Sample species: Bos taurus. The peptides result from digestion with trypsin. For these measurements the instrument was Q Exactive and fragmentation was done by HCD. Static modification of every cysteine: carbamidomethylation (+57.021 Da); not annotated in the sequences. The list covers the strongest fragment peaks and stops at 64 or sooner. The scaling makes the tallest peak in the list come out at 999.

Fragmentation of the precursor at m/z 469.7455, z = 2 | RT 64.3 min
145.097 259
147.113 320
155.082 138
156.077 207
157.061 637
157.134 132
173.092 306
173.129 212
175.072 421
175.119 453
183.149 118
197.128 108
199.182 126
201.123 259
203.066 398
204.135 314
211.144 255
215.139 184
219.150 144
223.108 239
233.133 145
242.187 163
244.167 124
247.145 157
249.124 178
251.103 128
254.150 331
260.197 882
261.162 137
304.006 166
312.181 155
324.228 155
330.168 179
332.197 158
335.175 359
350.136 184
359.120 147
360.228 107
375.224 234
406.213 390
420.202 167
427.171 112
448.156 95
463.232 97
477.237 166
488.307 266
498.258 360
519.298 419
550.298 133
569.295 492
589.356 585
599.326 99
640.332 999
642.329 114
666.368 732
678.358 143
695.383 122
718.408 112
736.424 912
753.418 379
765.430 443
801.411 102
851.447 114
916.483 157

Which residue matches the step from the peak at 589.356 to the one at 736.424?
The match is phenylalanine (F): gap 147.068, residue mass 147.068.

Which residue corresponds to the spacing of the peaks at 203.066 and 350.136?
For a gap of 147.070, the match is phenylalanine (F), with residue mass 147.068.

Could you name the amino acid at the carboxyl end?
Residue: lysine (K).

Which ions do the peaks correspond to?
{"y1 +K": 147.11, "y2 +L": 260.20, "y3 +D": 375.22, "y4 +I": 488.31, "y5 +T": 589.36, "y6 +F": 736.42, "y7 +D": 851.45, "b2 +SD": 203.07, "b3 +F": 350.14, "y2-H2O": 242.19, "y6-H2O": 718.41, "a2": 175.07, "internal TID": 330.17, "internal DFTI": 477.24}

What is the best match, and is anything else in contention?
SDFTIDLK
Estimated confidence: very strong
Likely also present: ATVFLAMGK [z=2] - b2 173.09, y2 204.14, y3 335.18, y4 406.21, y5 519.30, y6 666.37, y7 765.43